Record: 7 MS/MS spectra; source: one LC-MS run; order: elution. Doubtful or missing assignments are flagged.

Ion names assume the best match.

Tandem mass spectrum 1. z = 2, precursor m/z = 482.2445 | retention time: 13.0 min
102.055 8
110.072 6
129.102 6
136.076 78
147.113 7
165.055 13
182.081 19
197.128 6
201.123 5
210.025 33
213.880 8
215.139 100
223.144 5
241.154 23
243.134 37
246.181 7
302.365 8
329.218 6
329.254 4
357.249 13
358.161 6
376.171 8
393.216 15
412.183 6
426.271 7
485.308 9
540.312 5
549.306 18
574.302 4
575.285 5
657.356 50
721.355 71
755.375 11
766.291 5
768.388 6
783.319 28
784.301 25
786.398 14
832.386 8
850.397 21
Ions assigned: y1+ (147.11), y2+ (246.18), y3+ (393.22), y5+ (549.31), y7+ (721.36), y8+ (850.40), b2+ (243.13), y1-H2O+ (129.10), y3-CH4SO+ (329.22), y5-CH4SO+ (485.31), y7-CH4SO+ (657.36), y8-CH4SO+ (786.40), y8-H2O+ (832.39), a2+ (215.14), E immonium (102.06)
Leading candidate: LEGN[+0.9840]GVM[+15.9949]VK
How sure: high
Mass error: +0.2 ppm
Bonds covered: 6 of 8
Precursor neutral mass: 962.474 Da
Stretches of unproven order: G3-N4, G5-V6

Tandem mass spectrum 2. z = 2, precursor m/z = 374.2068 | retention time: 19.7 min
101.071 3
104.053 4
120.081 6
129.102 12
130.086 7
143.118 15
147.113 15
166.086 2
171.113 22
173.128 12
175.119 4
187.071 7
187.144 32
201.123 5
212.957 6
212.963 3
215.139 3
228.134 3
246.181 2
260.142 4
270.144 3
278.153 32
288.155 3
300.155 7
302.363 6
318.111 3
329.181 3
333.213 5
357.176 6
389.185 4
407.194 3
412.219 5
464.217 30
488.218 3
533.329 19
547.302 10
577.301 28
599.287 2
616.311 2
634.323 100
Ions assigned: y1+ (147.11), y2+ (278.15), y3+ (407.19), y4+ (464.22), y5+ (577.30), y6+ (634.32), b2+ (171.11), y1-H2O+ (129.10), y1-NH3+ (130.09), y2-H2O+ (260.14), y3-H2O+ (389.19), y6-H2O+ (616.31), a2+ (143.12), int(GE) (187.07), int(GLG) (228.13), int(LGE) (300.16), int(GEM) (318.11), int(GLGE) (357.18), M immonium (104.05)
Leading candidate: LGLGEMK
How sure: high
Mass error: -0.8 ppm
Bonds covered: 6 of 6
Precursor neutral mass: 746.399 Da
Stretches of unproven order: none

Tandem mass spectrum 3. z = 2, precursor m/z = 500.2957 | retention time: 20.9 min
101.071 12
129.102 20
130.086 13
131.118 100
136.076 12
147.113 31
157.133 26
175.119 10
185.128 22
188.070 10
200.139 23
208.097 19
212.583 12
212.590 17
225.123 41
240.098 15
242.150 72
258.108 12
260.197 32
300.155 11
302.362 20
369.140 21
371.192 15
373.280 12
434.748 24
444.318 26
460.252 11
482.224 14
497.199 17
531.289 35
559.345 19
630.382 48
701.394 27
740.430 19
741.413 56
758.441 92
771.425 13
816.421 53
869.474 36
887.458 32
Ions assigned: y1+ (147.11), y2+ (260.20), y3+ (373.28), y4+ (444.32), y5+ (559.35), y6+ (630.38), y7+ (758.44), b2+ (242.15), y1-H2O+ (129.10), y1-NH3+ (130.09), y7-H2O+ (740.43), y7-NH3+ (741.41), y8-NH3+ (869.47), y8-H2O++ (434.75), b2-NH3+ (225.12), int(AL-CO) (157.13), int(AL) (185.13), int(ADA) (258.11), int(DAL) (300.16), int(ADAL) (371.19), Q immonium (101.07)
Leading candidate: LQQADALLK
How sure: high
Mass error: +0.8 ppm
Bonds covered: 7 of 8
Precursor neutral mass: 998.577 Da
Stretches of unproven order: L1-Q2

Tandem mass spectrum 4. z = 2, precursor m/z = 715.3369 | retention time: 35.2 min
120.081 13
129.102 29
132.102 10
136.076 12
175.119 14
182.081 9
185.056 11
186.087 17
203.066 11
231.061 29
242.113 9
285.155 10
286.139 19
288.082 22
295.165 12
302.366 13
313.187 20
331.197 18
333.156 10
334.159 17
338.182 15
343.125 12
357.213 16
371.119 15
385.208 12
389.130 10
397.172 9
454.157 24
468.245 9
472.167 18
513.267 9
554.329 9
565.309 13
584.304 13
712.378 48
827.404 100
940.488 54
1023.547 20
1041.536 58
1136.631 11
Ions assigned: y1+ (175.12), y2+ (338.18), y4+ (565.31), y5+ (712.38), y6+ (827.40), y7+ (940.49), y8+ (1041.54), b2+ (231.06), b3+ (288.08), b4+ (389.13), b4-H2O+ (371.12), b5-H2O+ (472.17), a2+ (203.07), F immonium (120.08), Y immonium (136.08)
Leading candidate: DDGTTIDFNIYR
How sure: high
Mass error: +5.0 ppm
Bonds covered: 9 of 11
Precursor neutral mass: 1428.659 Da
Stretches of unproven order: N9-I10

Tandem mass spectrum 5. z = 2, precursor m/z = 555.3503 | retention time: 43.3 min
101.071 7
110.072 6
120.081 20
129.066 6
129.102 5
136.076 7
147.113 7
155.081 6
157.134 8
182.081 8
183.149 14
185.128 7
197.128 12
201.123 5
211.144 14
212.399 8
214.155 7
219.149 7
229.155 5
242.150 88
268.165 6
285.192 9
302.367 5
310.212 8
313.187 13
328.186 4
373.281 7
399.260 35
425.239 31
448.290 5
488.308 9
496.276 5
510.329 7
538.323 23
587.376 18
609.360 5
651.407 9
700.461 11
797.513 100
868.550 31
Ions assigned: y1+ (147.11), y3+ (373.28), y4+ (488.31), y5+ (587.38), y6+ (700.46), y7+ (797.51), y7++ (399.26), y8+ (868.55), b2+ (129.07), b3+ (242.15), b4+ (313.19), y1-H2O+ (129.10), a2+ (101.07), a3+ (214.16), a4+ (285.19), int(AI-CO) (157.13), int(PI-CO) (183.15), int(AI) (185.13), int(PI) (211.14), int(PIV) (310.21), int(IVD) (328.19), int(PIVD) (425.24), int(PIVDI) (538.32), int(PIVDIL) (651.41)
Leading candidate: GAIAPIVDILK
How sure: high
Mass error: +0.4 ppm
Bonds covered: 8 of 10
Precursor neutral mass: 1108.686 Da
Stretches of unproven order: G1-A2

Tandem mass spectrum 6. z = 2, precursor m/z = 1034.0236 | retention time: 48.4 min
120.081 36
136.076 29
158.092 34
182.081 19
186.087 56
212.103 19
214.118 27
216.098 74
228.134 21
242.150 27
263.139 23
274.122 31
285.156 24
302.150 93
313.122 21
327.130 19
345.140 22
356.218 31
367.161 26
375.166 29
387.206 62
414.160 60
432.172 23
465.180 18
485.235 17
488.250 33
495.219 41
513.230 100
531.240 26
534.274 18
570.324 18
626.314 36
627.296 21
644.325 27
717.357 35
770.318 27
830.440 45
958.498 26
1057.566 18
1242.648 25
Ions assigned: y1+ (182.08), y3+ (367.16), b2+ (216.10), b3+ (345.14), b4+ (432.17), b5+ (531.24), b6+ (644.33), b3-H2O+ (327.13), b4-H2O+ (414.16), b5-H2O+ (513.23), b6-H2O+ (626.31), b6-NH3+ (627.30), int(VNA) (285.16), int(PNY) (375.17), int(LPNY) (488.25), int(PNYITQ) (717.36), Y immonium (136.08)
Leading candidate: NTESVLPNYITQIQVNAY
How sure: fairly high
Mass error: +0.3 ppm
Bonds covered: 7 of 17
Precursor neutral mass: 2066.033 Da
Stretches of unproven order: N1-T2, P7-V15, N16-A17

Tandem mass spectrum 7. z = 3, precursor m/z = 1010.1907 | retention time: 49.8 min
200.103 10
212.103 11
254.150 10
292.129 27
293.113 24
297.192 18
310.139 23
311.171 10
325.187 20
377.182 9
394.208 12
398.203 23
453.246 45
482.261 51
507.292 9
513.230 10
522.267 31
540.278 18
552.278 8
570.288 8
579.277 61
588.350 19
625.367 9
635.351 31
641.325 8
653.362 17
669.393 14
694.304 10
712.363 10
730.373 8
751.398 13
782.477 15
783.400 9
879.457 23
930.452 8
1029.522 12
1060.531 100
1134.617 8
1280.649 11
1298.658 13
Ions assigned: y2+ (310.14), y5+ (579.28), y6+ (694.30), y10+ (1060.53), b9+ (730.37), b11+ (930.45), b12+ (1029.52), y2-H2O+ (292.13), y2-NH3+ (293.11), b3-H2O+ (212.10), b7-H2O+ (570.29), b8-H2O+ (641.33), b9-H2O+ (712.36), b10-H2O+ (783.40), b15-H2O+ (1298.66), int(VPG) (254.15), int(VPGG) (311.17), int(PGGI) (325.19), int(PTAQ) (398.20), int(PGGIQ) (453.25), int(PGVLD) (482.26), int(PGGIQS) (540.28)
Leading candidate: GATTGSIAAAEVSTVPGGIQSIPGVLDPTAQY
How sure: low
Precursor neutral mass: 3027.550 Da

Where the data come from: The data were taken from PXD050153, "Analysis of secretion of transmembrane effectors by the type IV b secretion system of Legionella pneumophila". Species sampled: Legionella pneumophila. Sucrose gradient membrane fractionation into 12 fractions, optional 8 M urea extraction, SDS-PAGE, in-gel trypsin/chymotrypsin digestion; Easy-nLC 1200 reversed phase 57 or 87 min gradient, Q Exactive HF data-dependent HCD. Digestion protease: trypsin. The fragments were produced by HCD.